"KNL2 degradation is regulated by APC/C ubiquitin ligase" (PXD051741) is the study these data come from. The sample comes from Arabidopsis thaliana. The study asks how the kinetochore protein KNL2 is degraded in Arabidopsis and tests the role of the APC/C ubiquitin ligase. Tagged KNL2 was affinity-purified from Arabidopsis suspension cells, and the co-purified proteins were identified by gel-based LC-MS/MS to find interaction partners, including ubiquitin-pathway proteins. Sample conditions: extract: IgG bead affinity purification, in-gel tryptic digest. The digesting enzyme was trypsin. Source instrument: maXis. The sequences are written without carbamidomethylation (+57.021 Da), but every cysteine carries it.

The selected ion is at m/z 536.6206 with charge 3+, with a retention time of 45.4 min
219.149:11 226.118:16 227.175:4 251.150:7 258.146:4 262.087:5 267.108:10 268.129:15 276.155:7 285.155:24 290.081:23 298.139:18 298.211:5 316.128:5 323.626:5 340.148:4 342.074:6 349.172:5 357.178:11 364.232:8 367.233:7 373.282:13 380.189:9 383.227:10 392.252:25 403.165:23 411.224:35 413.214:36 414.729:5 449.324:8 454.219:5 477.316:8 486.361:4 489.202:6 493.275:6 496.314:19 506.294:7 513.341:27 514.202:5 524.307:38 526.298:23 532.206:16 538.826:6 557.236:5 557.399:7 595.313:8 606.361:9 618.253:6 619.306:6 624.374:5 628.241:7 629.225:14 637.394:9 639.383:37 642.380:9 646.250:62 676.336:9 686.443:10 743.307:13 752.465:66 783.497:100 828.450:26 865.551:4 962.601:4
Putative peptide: CELENPIILIHEK
Est. probability: 99%
Other possibilities: none
Modified residues: only the fixed ones
Precursor error: +0.7 ppm
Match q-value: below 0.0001
Measured neutral mass: 1606.840 Da
Order taken from the database: C1-E2, E12-K13
What each peak is:
219.149 11 n/a
226.118 16 n/a
227.175 4 n/a
251.150 7 n/a
258.146 4 y2-H2O
262.087 5 a2
267.108 10 n/a
268.129 15 n/a
276.155 7 y2
285.155 24 n/a
290.081 23 b2
298.139 18 n/a
298.211 5 n/a
316.128 5 n/a
323.626 5 n/a
340.148 4 n/a
342.074 6 n/a
349.172 5 n/a
357.178 11 internal-LEN
364.232 8 internal-LIH
367.233 7 n/a
373.282 13 n/a
380.189 9 internal-IHE
383.227 10 n/a
392.252 25 n/a
403.165 23 b3
411.224 35 n/a
413.214 36 y3
414.729 5 n/a
449.324 8 n/a
454.219 5 n/a
477.316 8 internal-ILIH
486.361 4 n/a
489.202 6 n/a
493.275 6 internal-LIHE
496.314 19 n/a
506.294 7 n/a
513.341 27 n/a
514.202 5 b4-H2O
524.307 38 n/a
526.298 23 y4
532.206 16 b4
538.826 6 y9++
557.236 5 n/a
557.399 7 n/a
595.313 8 n/a
606.361 9 n/a
618.253 6 a5
619.306 6 n/a
624.374 5 n/a
628.241 7 b5-H2O
629.225 14 b5-NH3
637.394 9 n/a
639.383 37 y5
642.380 9 n/a
646.250 62 b5
676.336 9 n/a
686.443 10 n/a
743.307 13 b6
752.465 66 y6
783.497 100 n/a
828.450 26 n/a
865.551 4 y7
962.601 4 y8